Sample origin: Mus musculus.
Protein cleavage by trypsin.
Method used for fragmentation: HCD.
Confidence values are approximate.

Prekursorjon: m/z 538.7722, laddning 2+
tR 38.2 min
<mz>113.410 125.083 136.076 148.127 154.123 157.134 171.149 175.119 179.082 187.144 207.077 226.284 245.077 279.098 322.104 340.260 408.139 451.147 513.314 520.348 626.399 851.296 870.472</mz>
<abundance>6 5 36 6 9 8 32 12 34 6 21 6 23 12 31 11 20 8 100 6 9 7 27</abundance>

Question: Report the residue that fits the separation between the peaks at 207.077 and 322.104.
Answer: Delta = 115.027; match: aspartate (D) (residue mass 115.027).

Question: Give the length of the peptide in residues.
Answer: 9 residues in total.

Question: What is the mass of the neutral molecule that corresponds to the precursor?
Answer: 1075.530 Da, calculated as (m/z − 1.00728) × 2.

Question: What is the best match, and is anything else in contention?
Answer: (carb)-YDEIPAGLR
ID confidence: 85%

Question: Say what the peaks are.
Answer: 175.119 = y1, 513.314 = y5, 626.399 = y6, 870.472 = y8, 207.077 = b1, 322.104 = b2, 451.147 = b3, 179.082 = a1, 245.077 = internal-DE, 136.076 = imm(Y)

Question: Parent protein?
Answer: Elongation factor G, mitochondrial (Gfm1, Q8K0D5), residues 236 to 244.

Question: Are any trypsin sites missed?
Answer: The peptide contains none.